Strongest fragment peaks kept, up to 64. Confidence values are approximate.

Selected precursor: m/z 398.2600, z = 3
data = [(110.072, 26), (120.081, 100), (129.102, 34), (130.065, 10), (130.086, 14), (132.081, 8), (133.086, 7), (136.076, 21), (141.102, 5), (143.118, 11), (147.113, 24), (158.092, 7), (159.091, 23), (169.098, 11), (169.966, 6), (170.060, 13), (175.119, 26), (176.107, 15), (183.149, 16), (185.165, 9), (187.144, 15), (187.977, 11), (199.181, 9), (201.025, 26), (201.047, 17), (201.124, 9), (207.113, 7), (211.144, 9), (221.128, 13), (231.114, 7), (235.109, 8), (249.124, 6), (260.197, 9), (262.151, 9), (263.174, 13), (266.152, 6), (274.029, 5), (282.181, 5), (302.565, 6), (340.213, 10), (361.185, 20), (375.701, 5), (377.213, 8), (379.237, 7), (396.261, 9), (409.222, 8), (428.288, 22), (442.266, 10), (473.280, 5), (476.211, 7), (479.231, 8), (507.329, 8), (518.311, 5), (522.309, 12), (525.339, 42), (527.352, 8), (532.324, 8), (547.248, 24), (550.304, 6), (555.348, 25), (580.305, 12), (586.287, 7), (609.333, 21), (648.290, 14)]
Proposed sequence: KVVDLLPPALK
ID confidence: secure
Formula: C57H101N13O14
Monoisotopic mass: 1191.7591 Da
Precursor error: -0.8 ppm
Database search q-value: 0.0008
Source protein: Zinc finger RNA-binding protein (GEV33_011896, A0A8J6H335)
Location: 396-406
Measured neutral mass: 1191.758 Da
Peak labels: [(129.102, "y1-H2O+"), (130.086, "y1-NH3+"), (147.113, "y1+"), (211.144, "b2-NH3+"), (260.197, "y2+"), (263.174, "y5++"), (428.288, "y4+"), (442.266, "b4+"), (525.339, "y5+"), (527.352, "a5+"), (555.348, "b5+")]

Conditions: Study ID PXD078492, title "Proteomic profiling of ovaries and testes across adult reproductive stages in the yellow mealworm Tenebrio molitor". The sample is from Tenebrio molitor. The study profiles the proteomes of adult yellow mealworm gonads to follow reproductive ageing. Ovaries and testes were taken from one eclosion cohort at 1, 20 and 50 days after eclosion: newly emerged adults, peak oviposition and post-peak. Recorded for this sample: material: ovary; time: 1 days post-eclosion. Protease for the digest: trypsin. MS2 spectra: HCD, acquired on Q Exactive HF.